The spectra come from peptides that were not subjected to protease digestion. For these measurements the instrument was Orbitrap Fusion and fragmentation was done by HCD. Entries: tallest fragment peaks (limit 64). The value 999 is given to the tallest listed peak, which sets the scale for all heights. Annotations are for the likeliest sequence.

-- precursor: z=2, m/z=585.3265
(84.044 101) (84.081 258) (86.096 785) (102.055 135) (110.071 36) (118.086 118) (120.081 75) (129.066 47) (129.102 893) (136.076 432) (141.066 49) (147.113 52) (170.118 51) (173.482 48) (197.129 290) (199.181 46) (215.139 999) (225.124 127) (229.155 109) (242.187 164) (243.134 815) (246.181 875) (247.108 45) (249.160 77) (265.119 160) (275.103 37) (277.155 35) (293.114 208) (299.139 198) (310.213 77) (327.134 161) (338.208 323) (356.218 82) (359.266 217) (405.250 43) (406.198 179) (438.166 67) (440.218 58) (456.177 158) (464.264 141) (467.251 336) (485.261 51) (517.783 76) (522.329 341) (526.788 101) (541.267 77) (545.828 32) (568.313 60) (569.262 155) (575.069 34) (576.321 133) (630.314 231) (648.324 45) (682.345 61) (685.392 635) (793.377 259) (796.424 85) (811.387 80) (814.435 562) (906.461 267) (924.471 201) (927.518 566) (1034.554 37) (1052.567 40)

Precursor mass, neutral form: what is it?
1168.638 Da [(m/z − 1.00728) × 2].

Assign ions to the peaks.
118.086 is y1 +V; 246.181 is y2 +K; 359.266 is y3 +I; 522.329 is y4 +Y; 685.392 is y5 +Y; 814.435 is y6 +E; 927.518 is y7 +L; 464.264 is y7²⁺; 243.134 is b2 +EL; 356.218 is b3 +L; 485.261 is b4 +E; 648.324 is b5 +Y; 811.387 is b6 +Y; 924.471 is b7 +I; 1052.567 is b8 +K; 526.788 is b8²⁺; 229.155 is y2-NH3; 796.424 is y6-H2O; 225.124 is b2-H2O; 338.208 is b3-H2O; 467.251 is b4-H2O; 630.314 is b5-H2O; 793.377 is b6-H2O; 906.461 is b7-H2O; 1034.554 is b8-H2O; 517.783 is b8-H2O²⁺; 102.055 is a1; 215.139 is a2; 576.321 is parent-H2O²⁺; 242.187 is IK internal; 249.160 is YI-CO internal; 265.119 is EY-CO internal; 275.103 is EY-H2O internal; 277.155 is YI internal; 293.114 is EY internal; 299.139 is YY-CO internal; 327.134 is YY internal; 405.250 is YIK internal; 406.198 is LEY internal; 438.166 is EYY-H2O internal; 440.218 is YYI internal; 456.177 is EYY internal; 568.313 is YYIK internal; 569.262 is LEYY internal; 84.044 is E-H2O immonium; 84.081 is K-NH3 immonium; 86.096 is L/I immonium; 136.076 is Y immonium

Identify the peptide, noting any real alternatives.
1) ELLEYYIKV [0.99]